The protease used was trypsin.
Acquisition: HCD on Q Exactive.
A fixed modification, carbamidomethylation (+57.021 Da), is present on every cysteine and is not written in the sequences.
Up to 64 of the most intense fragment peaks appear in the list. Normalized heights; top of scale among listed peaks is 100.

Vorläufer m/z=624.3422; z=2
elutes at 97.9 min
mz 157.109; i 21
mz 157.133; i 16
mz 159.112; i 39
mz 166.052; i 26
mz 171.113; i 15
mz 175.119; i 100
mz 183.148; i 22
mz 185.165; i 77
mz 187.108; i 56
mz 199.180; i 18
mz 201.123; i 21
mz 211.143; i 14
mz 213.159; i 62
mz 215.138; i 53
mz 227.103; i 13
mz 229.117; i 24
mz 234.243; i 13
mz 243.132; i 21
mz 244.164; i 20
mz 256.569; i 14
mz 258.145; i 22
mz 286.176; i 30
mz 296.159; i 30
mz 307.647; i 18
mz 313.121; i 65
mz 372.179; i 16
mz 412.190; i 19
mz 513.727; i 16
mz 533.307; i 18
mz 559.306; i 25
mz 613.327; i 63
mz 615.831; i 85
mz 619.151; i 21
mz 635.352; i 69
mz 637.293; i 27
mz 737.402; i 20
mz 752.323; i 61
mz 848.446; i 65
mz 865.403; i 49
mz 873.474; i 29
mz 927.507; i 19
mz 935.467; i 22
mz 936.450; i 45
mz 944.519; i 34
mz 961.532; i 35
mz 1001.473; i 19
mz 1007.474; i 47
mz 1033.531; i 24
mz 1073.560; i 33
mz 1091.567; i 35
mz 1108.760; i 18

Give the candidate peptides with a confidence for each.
{"RLVEDLFAER": 0.99}

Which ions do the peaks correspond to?
y(1)-H2O	157.109
y(1)	175.119
b(5)	613.327
prec-NH3^2+	615.831
y(5)	635.352
b(7)	873.474
b(8)-NH3	927.507
b(8)	944.519
b(9)	1073.560
y(9)	1091.567

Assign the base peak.
The ion observed at m/z 175.119 is y(1). It represents the last residue (R), charge 1+.

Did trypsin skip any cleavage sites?
1 missed, following R1.

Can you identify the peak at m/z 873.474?
That peak, m/z 873.474, is b(7): the first 7 residues (RLVEDLF), charge 1+.